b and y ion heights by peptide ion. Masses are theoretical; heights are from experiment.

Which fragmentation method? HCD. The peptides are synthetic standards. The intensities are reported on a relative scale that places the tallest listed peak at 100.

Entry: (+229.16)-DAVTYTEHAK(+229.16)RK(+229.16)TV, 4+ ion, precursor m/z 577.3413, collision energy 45
• pk 515.3027 100 b3
• pk 416.2343 94 b2
• pk 110.0706 81 imm. H
• pk 616.3503 81 b4
• pk 345.1971 59 b1
• pk 764.4722 26 y9^2+
• pk 433.2871 25 y7^3+
• pk 1009.5040 24 b7
• pk 896.5277 23 y11^2+
• pk 779.4137 22 b5
• pk 576.3918 19 y3
• pk 846.0038 17 y10^2+
• pk 598.0209 13 y11^3+
• pk 649.4271 13 y7^2+
• pk 713.9484 12 y8^2+
• pk 787.9326 11 b10^2+
• pk 880.4614 11 b6
• pk 946.0619 9 y12^2+

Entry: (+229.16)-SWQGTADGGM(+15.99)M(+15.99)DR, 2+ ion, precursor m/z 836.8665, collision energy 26
• pk 975.4733 100 b7
• pk 698.2596 73 y6
• pk 175.1190 36 y1
• pk 631.3401 21 b3
• pk 317.2022 18 b1
• pk 503.2816 14 b2
• pk 1498.6140 11 b12
• pk 860.4464 9 b6
• pk 1042.3928 9 y10
• pk 789.4092 8 b5
• pk 1356.5308 6 y12
• pk 688.3616 5 b4
• pk 813.2866 5 y7
• pk 884.3237 3 y8
• pk 1032.4948 3 b8
• pk 1170.4514 3 y11
• pk 1236.5516 3 b10
• pk 290.1459 2 y2
• pk 437.1813 2 y3
• pk 985.3713 2 y9
• pk 1089.5162 2 b9

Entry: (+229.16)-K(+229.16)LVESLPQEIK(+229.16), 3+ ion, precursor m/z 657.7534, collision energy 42
• pk 508.3312 100 b5^2+
• pk 464.8152 92 b4^2+
• pk 376.2757 55 y1
• pk 843.5137 53 y5
• pk 489.3598 42 y2
• pk 618.4024 36 y3
• pk 350.7597 26 b2^2+
• pk 400.2939 26 b3^2+
• pk 564.8733 21 b6^2+
• pk 1015.6552 18 b5
• pk 587.4281 17 b1
• pk 746.4610 17 y4
• pk 928.6232 17 b4
• pk 294.2177 13 b1^2+
• pk 422.2605 10 y5^2+
• pk 700.5121 9 b2
• pk 799.5806 7 b3
• pk 1128.7393 5 b6
• pk 677.4290 4 b8^2+
• pk 741.9503 2 b9^2+
• pk 956.5978 2 y6
• pk 1043.6299 2 y7
• pk 245.1835 1 y2^2+
• pk 613.3997 1 b7^2+

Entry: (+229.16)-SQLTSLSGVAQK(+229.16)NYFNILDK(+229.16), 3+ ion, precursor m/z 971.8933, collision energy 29
• pk 376.2757 100 y1
• pk 1269.7020 74 b19^2+
• pk 1028.0856 32 y14^2+
• pk 887.0172 26 b13^2+
• pk 1099.1045 26 b16^2+
• pk 1155.6465 26 b17^2+
• pk 604.3867 23 y3
• pk 829.9957 23 b12^2+
• pk 906.5247 23 y11^2+
• pk 1178.6675 23 y17^2+
• pk 445.2608 19 b2
• pk 558.3448 19 b3
• pk 831.5137 19 y5
• pk 968.5488 19 b14^2+
• pk 978.5822 19 y6
• pk 1102.6306 19 b9
• pk 1128.1437 19 y16^2+
• pk 1141.6455 19 y7
• pk 1255.6884 19 y8
• pk 317.2022 16 b1
• pk 491.3027 16 y2
• pk 659.3926 16 b4
• pk 859.5087 16 b6
• pk 984.5696 16 y13^2+
• pk 1042.0830 16 b15^2+
• pk 1235.2095 16 y18^2+
• pk 746.4246 13 b5
• pk 871.0061 13 y10^2+
• pk 946.5406 13 b7
• pk 1003.5621 13 b8
• pk 1173.6677 13 b10
• pk 717.4708 10 y4
• pk 806.9768 10 y9^2+
• pk 1084.6276 10 y15^2+
• pk 1212.1886 10 b18^2+
• pk 1299.2388 6 y19^2+
• pk 1301.7262 6 b11

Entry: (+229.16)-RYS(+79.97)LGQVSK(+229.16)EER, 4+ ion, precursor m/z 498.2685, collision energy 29
• pk 304.1616 100 y2
• pk 581.3249 97 y8^2+
• pk 562.9709 78 b10^3+
• pk 637.8669 73 y9^2+
• pk 175.1190 61 y1
• pk 488.7849 58 y6^2+
• pk 605.9850 34 b11^3+
• pk 439.2507 33 y5^2+
• pk 552.8141 33 y7^2+
• pk 358.6701 30 b3^2+
• pk 443.7229 19 b5^2+
• pk 507.7522 18 b6^2+
• pk 193.6393 12 b1^2+
• pk 519.9567 11 b9^3+
• pk 275.1710 6 b2^2+

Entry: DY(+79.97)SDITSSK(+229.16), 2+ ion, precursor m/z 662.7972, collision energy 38
• pk 651.3875 100 y4
• pk 359.0639 67 b2
• pk 550.3398 59 y3
• pk 561.1229 37 b4
• pk 376.2757 36 y1
• pk 463.3078 25 y2
• pk 446.0959 15 b3
• pk 764.4716 15 y5
• pk 966.5305 9 y7
• pk 879.4985 8 y6

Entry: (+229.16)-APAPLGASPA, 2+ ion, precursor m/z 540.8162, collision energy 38
• pk 187.1077 100 y2
• pk 469.2972 50 b3
• pk 736.4555 21 b6
• pk 807.4926 19 b7
• pk 301.2073 18 b1
• pk 894.5247 13 b8
• pk 679.4340 11 b5
• pk 274.1397 10 y3
• pk 566.3500 2 b4

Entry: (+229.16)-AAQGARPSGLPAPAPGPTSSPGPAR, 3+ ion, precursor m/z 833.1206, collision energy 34
• pk 737.9200 100 b14^2+
• pk 512.2645 86 y11^2+
• pk 653.8751 71 b12^2+
• pk 1023.5218 71 y11
• pk 1191.6117 43 y13
• pk 392.7350 29 b6^2+
• pk 497.2831 29 y5
• pk 569.8301 29 b10^2+
• pk 618.3565 29 b11^2+
• pk 926.4690 29 y10
• pk 1099.0773 29 y24^2+
• pk 1306.7429 29 b12
• pk 1359.7015 29 y15
• pk 175.1190 14 y1
• pk 301.2073 14 b1
• pk 435.2274 14 y9^2+
• pk 596.3094 14 y13^2+
• pk 702.4015 14 b13^2+
• pk 814.9572 14 b16^2+
• pk 869.4476 14 y9
• pk 1138.6531 14 b10

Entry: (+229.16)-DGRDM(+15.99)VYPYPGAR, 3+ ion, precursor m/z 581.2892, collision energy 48
• pk 175.1190 100 y1
• pk 337.1770 99 b4^2+
• pk 400.2303 93 y4
• pk 660.3464 73 y6
• pk 345.1971 37 b1
• pk 279.6635 33 b3^2+
• pk 563.2936 21 y5
• pk 410.6947 16 b5^2+
• pk 823.4097 16 y7
• pk 303.1775 10 y3
• pk 460.2289 9 b6^2+
• pk 541.7606 9 b7^2+
• pk 922.4781 7 y8
• pk 246.1561 6 y2
• pk 673.3467 6 b4
• pk 461.7427 4 y8^2+
• pk 200.6188 2 y4^2+
• pk 590.2869 2 b8^2+
• pk 699.3351 1 y12^2+

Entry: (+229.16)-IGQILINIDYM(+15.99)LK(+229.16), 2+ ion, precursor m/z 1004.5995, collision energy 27
• pk 799.4586 100 y4
• pk 867.5865 83 b6
• pk 754.5024 77 b5
• pk 1209.7405 77 b9
• pk 641.4184 73 b4
• pk 376.2757 70 y1
• pk 343.2543 53 b1
• pk 1141.6124 53 y7
• pk 528.3343 43 b3
• pk 914.4855 37 y5
• pk 489.3598 30 y2
• pk 1094.7135 30 b8
• pk 1254.6965 30 y8
• pk 981.6295 23 b7
• pk 1367.7806 23 y9
• pk 400.2757 20 b2
• pk 1027.5696 17 y6
• pk 1665.9447 17 y12
• pk 1632.9232 13 b12

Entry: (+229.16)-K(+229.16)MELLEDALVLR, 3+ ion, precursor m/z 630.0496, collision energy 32
• pk 659.3781 100 b7^2+
• pk 751.4387 61 b9^2+
• pk 694.8966 56 b8^2+
• pk 571.3926 45 y5
• pk 424.2592 40 b3^2+
• pk 175.1190 31 y1
• pk 800.9728 31 b10^2+
• pk 480.8013 27 b4^2+
• pk 537.3433 27 b5^2+
• pk 601.8646 21 b6^2+
• pk 815.4622 15 y7
• pk 928.5462 14 y8
• pk 686.4196 13 y6
• pk 1041.6302 13 y9
• pk 294.2177 10 b1^2+
• pk 857.5149 10 b11^2+
• pk 359.7379 8 b2^2+
• pk 1170.6729 4 y10
• pk 1301.7134 4 y11
• pk 387.2714 3 y3
• pk 288.2030 2 y2
• pk 500.3555 2 y4
• pk 587.4281 2 b1
• pk 960.5953 2 b4

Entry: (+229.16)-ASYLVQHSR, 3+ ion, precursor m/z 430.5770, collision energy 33
• pk 551.3027 100 b3
• pk 664.3867 66 b4
• pk 527.2685 57 y4
• pk 399.2099 44 y3
• pk 175.1190 42 y1
• pk 626.3369 32 y5
• pk 388.2393 25 b2
• pk 262.1510 17 y2
• pk 763.4551 11 b5
• pk 200.1086 9 y3^2+
• pk 313.6721 5 y5^2+
• pk 301.2073 4 b1
• pk 739.4210 4 y6
• pk 514.7900 3 b7^2+
• pk 891.5137 3 b6